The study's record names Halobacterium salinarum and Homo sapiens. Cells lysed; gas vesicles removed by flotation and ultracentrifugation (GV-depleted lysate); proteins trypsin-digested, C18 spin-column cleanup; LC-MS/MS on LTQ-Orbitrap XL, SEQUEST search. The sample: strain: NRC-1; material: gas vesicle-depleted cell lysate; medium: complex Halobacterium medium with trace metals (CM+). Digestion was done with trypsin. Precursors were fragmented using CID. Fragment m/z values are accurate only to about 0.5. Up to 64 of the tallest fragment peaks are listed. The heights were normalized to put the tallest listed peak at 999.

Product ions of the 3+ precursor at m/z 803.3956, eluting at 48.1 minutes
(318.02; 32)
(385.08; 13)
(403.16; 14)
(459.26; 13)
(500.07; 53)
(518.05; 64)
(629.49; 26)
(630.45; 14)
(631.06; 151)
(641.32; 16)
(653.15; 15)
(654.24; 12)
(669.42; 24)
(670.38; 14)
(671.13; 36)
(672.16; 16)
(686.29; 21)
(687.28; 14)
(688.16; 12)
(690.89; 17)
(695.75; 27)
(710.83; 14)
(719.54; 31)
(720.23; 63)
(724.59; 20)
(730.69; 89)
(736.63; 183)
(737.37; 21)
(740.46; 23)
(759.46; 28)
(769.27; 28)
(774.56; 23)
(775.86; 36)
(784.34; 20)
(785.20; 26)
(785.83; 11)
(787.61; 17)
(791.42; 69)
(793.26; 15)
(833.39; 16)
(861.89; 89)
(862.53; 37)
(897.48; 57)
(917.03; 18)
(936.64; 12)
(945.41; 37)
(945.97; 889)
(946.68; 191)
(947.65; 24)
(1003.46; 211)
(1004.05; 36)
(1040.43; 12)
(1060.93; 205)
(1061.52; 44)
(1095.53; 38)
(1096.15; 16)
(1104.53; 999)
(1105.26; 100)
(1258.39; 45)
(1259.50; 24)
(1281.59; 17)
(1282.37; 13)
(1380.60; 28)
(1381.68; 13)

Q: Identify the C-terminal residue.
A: Residue: arginine (R).

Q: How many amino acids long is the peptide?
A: Peptide length = 25 residues.

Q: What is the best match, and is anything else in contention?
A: SLSDDPAGDAVVAAVEAAGHEVATR (confident, 99%)

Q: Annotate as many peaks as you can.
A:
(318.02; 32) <none>
(385.08; 13) <none>
(403.16; 14) <none>
(459.26; 13) <none>
(500.07; 53) <none>
(518.05; 64) <none>
(629.49; 26) <none>
(630.45; 14) <none>
(631.06; 151) <y20^3>
(641.32; 16) <none>
(653.15; 15) <none>
(654.24; 12) <none>
(669.42; 24) <none>
(670.38; 14) <none>
(671.13; 36) <none>
(672.16; 16) <none>
(686.29; 21) <b7>
(687.28; 14) <none>
(688.16; 12) <none>
(690.89; 17) <none>
(695.75; 27) <none>
(710.83; 14) <none>
(719.54; 31) <none>
(720.23; 63) <none>
(724.59; 20) <none>
(730.69; 89) <y23-H2O^3>
(736.63; 183) <y23^3>
(737.37; 21) <none>
(740.46; 23) <none>
(759.46; 28) <none>
(769.27; 28) <y7>
(774.56; 23) <y24^3>
(775.86; 36) <none>
(784.34; 20) <none>
(785.20; 26) <b17^2>
(785.83; 11) <none>
(787.61; 17) <none>
(791.42; 69) <none>
(793.26; 15) <none>
(833.39; 16) <none>
(861.89; 89) <y18^2>
(862.53; 37) <none>
(897.48; 57) <y19^2>
(917.03; 18) <none>
(936.64; 12) <none>
(945.41; 37) <none>
(945.97; 889) <y20^2>
(946.68; 191) <none>
(947.65; 24) <none>
(1003.46; 211) <y21^2>
(1004.05; 36) <none>
(1040.43; 12) <none>
(1060.93; 205) <y22^2>
(1061.52; 44) <none>
(1095.53; 38) <y23-H2O^2>
(1096.15; 16) <none>
(1104.53; 999) <y23^2>
(1105.26; 100) <none>
(1258.39; 45) <none>
(1259.50; 24) <none>
(1281.59; 17) <none>
(1282.37; 13) <none>
(1380.60; 28) <y14>
(1381.68; 13) <y14 isotope>

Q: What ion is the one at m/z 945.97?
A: The peak at m/z 945.97 is assigned to y20^2, which represents the last 20 residues (PAGDAVVAAVEAAGHEVATR), charge 2+.